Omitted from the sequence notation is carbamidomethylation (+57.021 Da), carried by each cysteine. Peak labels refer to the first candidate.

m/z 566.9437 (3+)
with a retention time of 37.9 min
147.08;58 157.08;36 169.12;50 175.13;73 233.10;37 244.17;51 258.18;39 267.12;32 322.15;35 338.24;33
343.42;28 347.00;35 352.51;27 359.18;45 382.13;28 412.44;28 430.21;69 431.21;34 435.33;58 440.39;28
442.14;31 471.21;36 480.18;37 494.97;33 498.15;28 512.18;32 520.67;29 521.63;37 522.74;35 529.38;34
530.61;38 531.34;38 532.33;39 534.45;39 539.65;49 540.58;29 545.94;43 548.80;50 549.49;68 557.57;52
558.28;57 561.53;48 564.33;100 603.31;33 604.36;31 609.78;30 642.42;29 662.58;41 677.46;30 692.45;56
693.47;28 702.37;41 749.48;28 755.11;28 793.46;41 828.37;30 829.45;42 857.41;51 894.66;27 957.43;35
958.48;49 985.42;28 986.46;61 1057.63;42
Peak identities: y1 (175.13) | a2 (233.10) | y2 (322.15) | y3 (435.33) | y8(2+) (529.38) | y4 (564.33) | b5 (642.42) | y10(2+) (662.58) | y5 (692.45) | y5+i (693.47) | y6 (793.46) | y7 (894.66) | y8 (1057.63)
Candidates: {"M[Oxidation]LDHEYTTKEIFR": "99%"}
Mods: oxidation on M1; Molecular formula: C75H115N19O24S; Theoretical neutral mass: 1697.8083 Da; Mass error: +0.6 ppm; Matched intensity: 23%; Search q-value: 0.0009; Residues the ladder does not order: M1-D3, H4-E5

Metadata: The specimen is from Mus musculus. The proteins underwent trypsin digestion. Fragments were measured at unit resolution, so match them within 0.5 m/z.